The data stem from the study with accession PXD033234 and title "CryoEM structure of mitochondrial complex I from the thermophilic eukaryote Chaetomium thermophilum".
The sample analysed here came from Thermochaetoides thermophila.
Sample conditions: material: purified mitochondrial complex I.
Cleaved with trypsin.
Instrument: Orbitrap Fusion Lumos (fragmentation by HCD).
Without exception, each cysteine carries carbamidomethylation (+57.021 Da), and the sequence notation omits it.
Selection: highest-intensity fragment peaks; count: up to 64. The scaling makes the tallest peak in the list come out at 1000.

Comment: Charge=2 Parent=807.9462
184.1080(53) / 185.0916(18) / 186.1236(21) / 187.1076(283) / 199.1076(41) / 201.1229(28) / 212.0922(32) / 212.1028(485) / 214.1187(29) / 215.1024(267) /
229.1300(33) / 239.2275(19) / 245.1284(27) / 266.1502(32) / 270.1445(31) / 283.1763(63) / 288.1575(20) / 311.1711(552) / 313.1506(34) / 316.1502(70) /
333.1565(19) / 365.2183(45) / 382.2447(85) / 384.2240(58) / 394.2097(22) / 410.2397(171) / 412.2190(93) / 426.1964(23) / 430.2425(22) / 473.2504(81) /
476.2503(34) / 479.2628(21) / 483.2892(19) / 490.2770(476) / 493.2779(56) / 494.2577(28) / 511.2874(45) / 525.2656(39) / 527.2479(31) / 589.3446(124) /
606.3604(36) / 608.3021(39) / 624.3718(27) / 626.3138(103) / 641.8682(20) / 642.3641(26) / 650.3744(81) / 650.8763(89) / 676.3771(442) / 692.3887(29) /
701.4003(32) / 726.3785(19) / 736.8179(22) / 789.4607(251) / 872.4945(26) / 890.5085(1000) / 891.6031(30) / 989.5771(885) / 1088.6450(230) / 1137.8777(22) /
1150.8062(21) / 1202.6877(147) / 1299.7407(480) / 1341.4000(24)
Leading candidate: DVTPNVVTLSVPFAR [secure]
Modified residues: none
Formula: C73H119N19O22
Precursor mass error: +0.1 ppm
Bonds covered: 10 of 14
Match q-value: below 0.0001
Measured neutral mass: 1613.878 Da
Order not shown by the fragments: D1-V2, P12-R15
Assigned peaks: 490.28 = y4, 589.34 = y5, 676.38 = y6, 789.46 = y7, 890.51 = y8, 989.58 = y9, 1088.65 = y10, 1202.69 = y11, 1299.74 = y12, 650.37 = y12++, 215.10 = b2, 316.15 = b3, 527.25 = b5, 626.31 = b6, 229.13 = y2-NH3, 473.25 = y4-NH3, 872.49 = y8-H2O, 692.39 = y13-NH3++, 608.30 = b6-H2O, 187.11 = a2, 288.16 = a3, 184.11 = PN-CO internal, 186.12 = NV-CO internal, 199.11 = TP internal, 201.12 = VT internal, 212.10 = PN internal, 214.12 = NV internal, 245.13 = PF internal, 311.17 = PNV internal, 313.15 = TPN internal, 410.24 = PNVV internal, 412.22 = VTPN internal, 511.29 = PNVVT internal, 624.37 = PNVVTL internal, 650.88 = y12++ M+1